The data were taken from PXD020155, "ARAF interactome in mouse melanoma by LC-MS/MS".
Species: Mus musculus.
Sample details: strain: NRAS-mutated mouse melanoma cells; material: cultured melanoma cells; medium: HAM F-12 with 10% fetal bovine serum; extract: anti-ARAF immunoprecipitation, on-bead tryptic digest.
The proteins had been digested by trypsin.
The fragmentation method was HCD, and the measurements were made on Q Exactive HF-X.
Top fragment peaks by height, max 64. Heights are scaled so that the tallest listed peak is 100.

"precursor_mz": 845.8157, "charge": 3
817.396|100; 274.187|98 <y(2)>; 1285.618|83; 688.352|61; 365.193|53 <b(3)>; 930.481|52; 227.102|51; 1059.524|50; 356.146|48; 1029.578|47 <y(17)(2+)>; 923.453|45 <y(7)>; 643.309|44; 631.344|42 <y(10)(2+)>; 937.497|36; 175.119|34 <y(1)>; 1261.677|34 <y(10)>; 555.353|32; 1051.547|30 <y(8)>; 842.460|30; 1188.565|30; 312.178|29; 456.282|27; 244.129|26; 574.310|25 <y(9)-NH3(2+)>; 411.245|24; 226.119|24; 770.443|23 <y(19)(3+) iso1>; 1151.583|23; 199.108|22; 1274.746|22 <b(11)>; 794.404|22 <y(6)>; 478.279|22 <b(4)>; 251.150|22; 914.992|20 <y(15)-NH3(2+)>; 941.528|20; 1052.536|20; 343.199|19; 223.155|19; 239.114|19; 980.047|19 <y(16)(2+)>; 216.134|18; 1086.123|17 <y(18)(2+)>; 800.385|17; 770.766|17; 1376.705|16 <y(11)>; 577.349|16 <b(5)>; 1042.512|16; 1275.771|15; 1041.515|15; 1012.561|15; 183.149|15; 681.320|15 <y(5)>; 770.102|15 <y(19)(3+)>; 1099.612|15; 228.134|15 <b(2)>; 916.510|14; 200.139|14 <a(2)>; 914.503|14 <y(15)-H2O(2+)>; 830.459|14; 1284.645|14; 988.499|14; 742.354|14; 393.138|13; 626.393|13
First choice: INHIVLKDLLDPIKELYEDVR, probability 90%
Chemical formula: C116H191N29O34 | Calculated mass: 2534.4108 Da | Precursor mass error: +5.7 ppm | Explained intensity: 36% | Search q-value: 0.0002 | From protein: E3 ubiquitin-protein ligase MYCBP2 (Mycbp2, Q7TPH6) | Organism: Mus musculus | Precursor neutral mass: 2534.425 Da | Residues the ladder does not order: I1-N2, L6-L10, P12-I13, Y17-D19
Likely interfering peptide: KDVLVATDVASKGLDFPAIQHVINYDMPEEIENYVHR, 5+, precursor 846.03. Ions: b(2) 244.13, y(2) 312.18, b(3) 343.20, y(3) 411.25, b(4) 456.28, b(5) 555.35, y(5) 688.35, y(6) 817.40, b(8) 842.46, y(7) 930.48, b(9) 941.53, b(10) 1012.56, y(8) 1059.52, y(9) 1188.57, y(10) 1285.62